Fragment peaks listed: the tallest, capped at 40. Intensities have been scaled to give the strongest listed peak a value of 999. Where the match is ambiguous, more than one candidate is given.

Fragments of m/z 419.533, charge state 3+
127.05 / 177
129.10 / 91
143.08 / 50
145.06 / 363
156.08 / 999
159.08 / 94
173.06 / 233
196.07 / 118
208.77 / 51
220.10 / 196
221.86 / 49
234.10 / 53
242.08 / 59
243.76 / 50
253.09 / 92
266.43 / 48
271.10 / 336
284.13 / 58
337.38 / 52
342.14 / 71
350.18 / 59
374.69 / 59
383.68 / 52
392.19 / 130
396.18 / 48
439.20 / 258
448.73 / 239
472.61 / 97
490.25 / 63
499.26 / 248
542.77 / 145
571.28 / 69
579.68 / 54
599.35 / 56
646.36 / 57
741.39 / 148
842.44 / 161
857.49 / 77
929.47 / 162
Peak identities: 127.05 (y_2-H2O(2+)); 145.06 (a_2); 156.08 (y_1); 173.06 (b_2); 220.10 (y_4(2+)); 242.08 (b_3-H2O); 253.09 (y_2-H2O); 271.10 (y_2); 284.13 (PAD internal); 342.14 (y_3); 383.68 (y_7-NH3(2+)); 392.19 (y_7(2+)); 439.20 (y_4); 448.73 (y_8(2+)); 490.25 (y_9-H2O(2+)); 499.26 (y_9(2+)); 542.77 (y_10(2+)); 571.28 (y_11(2+))
Sequence: DGSTLRTSPADH (99%)
Molecular formula: C50H81N17O21
Monoisotopic mass: 1255.5793 Da
Bonds covered: 9 of 11
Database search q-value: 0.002
Precursor neutral mass: 1255.577 Da
Termini: one end was not made by the enzyme
Residues the ladder does not order: R6-S8

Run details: Proteins were digested with Asp-N. The fragmentation method was HCD, and the measurements were made on Orbitrap Exploris 480.